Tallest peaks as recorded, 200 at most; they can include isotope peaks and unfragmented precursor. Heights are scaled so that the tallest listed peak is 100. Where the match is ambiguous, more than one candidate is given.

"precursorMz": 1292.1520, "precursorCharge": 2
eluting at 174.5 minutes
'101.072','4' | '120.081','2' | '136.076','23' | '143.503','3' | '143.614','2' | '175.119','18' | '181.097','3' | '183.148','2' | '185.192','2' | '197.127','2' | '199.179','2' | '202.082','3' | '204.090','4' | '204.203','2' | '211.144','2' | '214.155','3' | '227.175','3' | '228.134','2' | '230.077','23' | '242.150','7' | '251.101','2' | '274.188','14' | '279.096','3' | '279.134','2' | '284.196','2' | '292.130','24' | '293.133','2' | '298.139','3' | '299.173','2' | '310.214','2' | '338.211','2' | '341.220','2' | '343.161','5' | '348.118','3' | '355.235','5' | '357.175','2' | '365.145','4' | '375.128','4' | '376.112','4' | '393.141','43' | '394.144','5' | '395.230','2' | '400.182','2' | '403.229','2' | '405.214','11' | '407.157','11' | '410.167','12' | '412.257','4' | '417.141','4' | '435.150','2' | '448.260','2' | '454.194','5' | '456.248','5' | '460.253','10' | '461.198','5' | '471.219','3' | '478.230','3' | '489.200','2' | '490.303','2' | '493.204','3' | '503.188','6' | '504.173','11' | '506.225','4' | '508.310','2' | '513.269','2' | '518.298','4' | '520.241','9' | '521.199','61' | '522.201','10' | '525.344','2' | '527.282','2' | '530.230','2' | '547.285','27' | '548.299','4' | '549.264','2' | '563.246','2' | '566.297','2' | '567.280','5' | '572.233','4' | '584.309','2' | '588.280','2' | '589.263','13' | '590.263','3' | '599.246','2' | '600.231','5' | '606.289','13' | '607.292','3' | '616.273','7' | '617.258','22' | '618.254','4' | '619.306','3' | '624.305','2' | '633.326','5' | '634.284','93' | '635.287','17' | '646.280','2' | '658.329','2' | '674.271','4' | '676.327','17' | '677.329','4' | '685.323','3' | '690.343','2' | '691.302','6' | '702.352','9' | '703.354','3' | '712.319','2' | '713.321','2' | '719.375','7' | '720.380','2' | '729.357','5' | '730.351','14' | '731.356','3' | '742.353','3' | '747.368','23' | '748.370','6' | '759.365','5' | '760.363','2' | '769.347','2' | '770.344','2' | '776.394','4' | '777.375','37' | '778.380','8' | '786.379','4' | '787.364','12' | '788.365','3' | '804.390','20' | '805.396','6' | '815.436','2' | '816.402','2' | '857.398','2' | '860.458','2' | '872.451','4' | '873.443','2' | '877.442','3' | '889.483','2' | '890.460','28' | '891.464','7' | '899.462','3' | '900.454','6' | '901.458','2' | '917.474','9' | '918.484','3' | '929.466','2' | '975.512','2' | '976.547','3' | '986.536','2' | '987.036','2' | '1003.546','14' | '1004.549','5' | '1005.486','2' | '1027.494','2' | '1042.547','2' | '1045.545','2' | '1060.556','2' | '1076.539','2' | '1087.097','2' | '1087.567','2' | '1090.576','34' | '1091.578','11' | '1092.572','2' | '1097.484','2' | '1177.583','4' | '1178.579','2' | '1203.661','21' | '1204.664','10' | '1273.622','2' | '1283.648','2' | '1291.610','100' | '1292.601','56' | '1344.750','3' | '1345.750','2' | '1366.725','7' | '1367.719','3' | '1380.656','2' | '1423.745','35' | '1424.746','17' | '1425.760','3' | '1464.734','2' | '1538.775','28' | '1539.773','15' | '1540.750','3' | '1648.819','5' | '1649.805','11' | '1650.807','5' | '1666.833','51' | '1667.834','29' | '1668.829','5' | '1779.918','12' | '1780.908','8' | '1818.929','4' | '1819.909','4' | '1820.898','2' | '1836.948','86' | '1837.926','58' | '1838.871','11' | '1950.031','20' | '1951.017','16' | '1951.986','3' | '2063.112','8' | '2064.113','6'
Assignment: NDYQLIGIQDGYLSLLTESGEVR (99%)
Modifications: none; Formula: C113H179N29O40; Calculated monoisotopic mass: 2582.2864 Da; Precursor error: +1.2 ppm; Intensity explained: 70%; Bonds covered: 21 of 22; Protein match: Eukaryotic translation initiation factor 5A-2 (EIF5A2, Q07460); Position in protein: 87-109; Species: Gallus gallus
Peak identities:
101.072  imm Q
136.076  imm Y
175.119  y1
199.179  LI-CO internal
202.082  a2
214.155  QL-CO internal
227.175  LI internal
230.077  b2
242.150  QL internal
251.101  DY-CO internal
274.188  y2
279.096  DY internal
284.196  LIG internal
292.130  YQ internal
293.133  YQ internal M+1
299.173  GIQ internal
355.235  QLI internal
357.175  IQD internal
365.145  a3
375.128  b3-H2O
376.112  b3-NH3
393.141  b3
394.144  b3 M+1
403.229  y3
405.214  YQL internal
407.157  DYQ internal
412.257  QLIG internal
460.253  y4
493.204  a4
503.188  b4-H2O
504.173  b4-NH3
518.298  YQLI internal
520.241  DYQL internal
521.199  b4
522.201  b4 M+1
547.285  y5
606.289  a5
607.292  a5 M+1
616.273  b5-H2O
617.258  b5-NH3
634.284  b5
635.287  b5 M+1
676.327  y6
677.329  y6 M+1
719.375  a6
720.380  a6 M+1
729.357  b6-H2O
747.368  b6
748.370  b6 M+1
759.365  y7-H2O
760.363  y7-H2O M+1
776.394  a7
777.375  y7
778.380  y7 M+1
786.379  b7-H2O
787.364  b7-NH3
788.365  b7-NH3 M+1
804.390  b7
805.396  b7 M+1
872.451  y8-H2O
889.483  a8
890.460  y8
891.464  y8 M+1
899.462  b8-H2O
900.454  b8-NH3
901.458  b8-NH3 M+1
917.474  b8
918.484  b8 M+1
975.512  y18++
1003.546  y9
1004.549  y9 M+1
1087.567  y20-NH3++
1090.576  y10
1091.578  y10 M+1
1092.572  y10 M+2
1203.661  y11
1204.664  y11 M+1
1283.648  precursor-NH3++
1366.725  y12
1367.719  y12 M+1
1380.656  b12
1423.745  y13
1424.746  y13 M+1
1425.760  y13 M+2
1538.775  y14
1539.773  y14 M+1
1648.819  y15-H2O
1649.805  y15-NH3
1650.807  y15-NH3 M+1
1666.833  y15
1667.834  y15 M+1
1668.829  y15 M+2
1779.918  y16
1780.908  y16 M+1
1818.929  y17-H2O
1819.909  y17-NH3
1820.898  y17-NH3 M+1
1836.948  y17
1950.031  y18
2063.112  y19
2064.113  y19 M+1

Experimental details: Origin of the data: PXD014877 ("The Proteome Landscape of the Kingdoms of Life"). Experimental condition: organism: Gallus gallus; fraction: high-pH fraction 7. Digestion of the proteins employed trypsin. For these measurements the instrument was Q Exactive and fragmentation was done by HCD.